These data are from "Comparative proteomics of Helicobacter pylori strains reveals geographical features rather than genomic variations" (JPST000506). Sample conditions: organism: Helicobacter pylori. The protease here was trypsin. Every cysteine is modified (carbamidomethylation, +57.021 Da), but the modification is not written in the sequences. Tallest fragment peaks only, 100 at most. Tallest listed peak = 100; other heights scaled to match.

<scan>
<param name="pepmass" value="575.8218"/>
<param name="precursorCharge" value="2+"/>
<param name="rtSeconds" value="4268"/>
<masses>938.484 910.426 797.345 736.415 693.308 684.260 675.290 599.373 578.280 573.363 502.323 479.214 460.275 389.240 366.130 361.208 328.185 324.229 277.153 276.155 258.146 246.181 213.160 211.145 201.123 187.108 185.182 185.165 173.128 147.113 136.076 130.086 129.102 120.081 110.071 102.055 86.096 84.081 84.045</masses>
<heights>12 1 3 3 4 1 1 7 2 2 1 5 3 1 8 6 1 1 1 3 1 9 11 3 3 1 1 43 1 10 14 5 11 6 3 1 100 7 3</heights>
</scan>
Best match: LVSDYLVDVK
Chance of being right: 0.99
Precursor mass error: +0.8 ppm
Explained intensity: 84%
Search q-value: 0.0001
Residues whose order the peaks leave open: L1-V2, S3-D4
Fragment annotation:
| m/z | ion |
|---|---|
| 86.096 | imm(L/I) |
| 185.165 | a2 |
| 136.076 | imm(Y) |
| 938.484 | y8 |
| 213.160 | b2 |
| 129.102 | y1-H2O |
| 147.113 | y1 |
| 246.181 | y2 |
| 366.130 | internal SDY |
| 84.081 | imm(K-NH3) |
| 361.208 | y3 |
| 479.214 | internal SDYL |
| 130.086 | y1-NH3 |
| 460.275 | y4 |
| 736.415 | y6 |
| 578.280 | b5 |
| 573.363 | y5 |
| 277.153 | internal YL |
| 328.185 | internal LVD |
| 187.108 | internal VS |